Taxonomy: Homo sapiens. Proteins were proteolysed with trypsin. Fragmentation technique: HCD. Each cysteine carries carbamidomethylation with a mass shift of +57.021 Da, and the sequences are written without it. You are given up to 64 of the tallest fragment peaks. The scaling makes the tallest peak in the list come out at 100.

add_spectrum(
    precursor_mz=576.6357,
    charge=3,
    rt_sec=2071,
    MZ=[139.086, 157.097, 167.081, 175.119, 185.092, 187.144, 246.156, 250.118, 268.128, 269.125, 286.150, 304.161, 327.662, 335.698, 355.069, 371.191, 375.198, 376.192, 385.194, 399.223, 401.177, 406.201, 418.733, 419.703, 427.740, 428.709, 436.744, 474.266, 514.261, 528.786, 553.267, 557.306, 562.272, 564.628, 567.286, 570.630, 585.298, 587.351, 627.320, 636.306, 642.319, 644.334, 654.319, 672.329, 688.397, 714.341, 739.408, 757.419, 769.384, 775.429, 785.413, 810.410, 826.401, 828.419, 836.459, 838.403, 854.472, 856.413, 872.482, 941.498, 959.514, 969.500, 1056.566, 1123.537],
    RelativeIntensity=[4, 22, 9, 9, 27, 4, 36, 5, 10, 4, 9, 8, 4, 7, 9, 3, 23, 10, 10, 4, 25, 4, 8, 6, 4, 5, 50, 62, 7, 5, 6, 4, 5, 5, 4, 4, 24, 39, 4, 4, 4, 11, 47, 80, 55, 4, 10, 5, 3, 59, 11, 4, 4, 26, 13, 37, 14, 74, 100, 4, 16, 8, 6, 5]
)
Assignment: ERN(+0.98)LASPSPSTLVEAR, probability 99%
Modifications: deamidation on N3
Molecular formula: C72H122N22O27
Monoisotopic mass: 1726.8850 Da
Precursor error: +0.2 ppm
Organism: Homo sapiens
Precursor neutral mass: 1726.885 Da
Order taken from the database: E1-R2
Peak identities:
y1	175.119
y2	246.156
y3	375.198
y4	474.266
y5	587.351
y6	688.397
y7	775.429
y8	872.482
y8++	436.744
y9	959.514
y10	1056.566
y10++	528.786
b2	286.150
b3	401.177
b4	514.261
b5	585.298
b6	672.329
b7	769.384
b7++	385.194
b8	856.413
b8++	428.709
y6-H2O++	335.698
y7-H2O	757.419
y8-H2O	854.472
y8-H2O++	427.740
y9-H2O	941.498
b2-NH3	269.125
b5-H2O	567.286
b6-H2O	654.319
b6-H2O++	327.662
b7-H2O++	376.192
b8-H2O	838.403
b8-H2O++	419.703
b11-H2O	1123.537
b11-H2O++	562.272
a5	557.306
a6	644.334
a8	828.419
prec-H2O+++	570.630
internal SP-CO	157.097
internal SP-H2O	167.081
internal SP	185.092
internal PSTL	399.223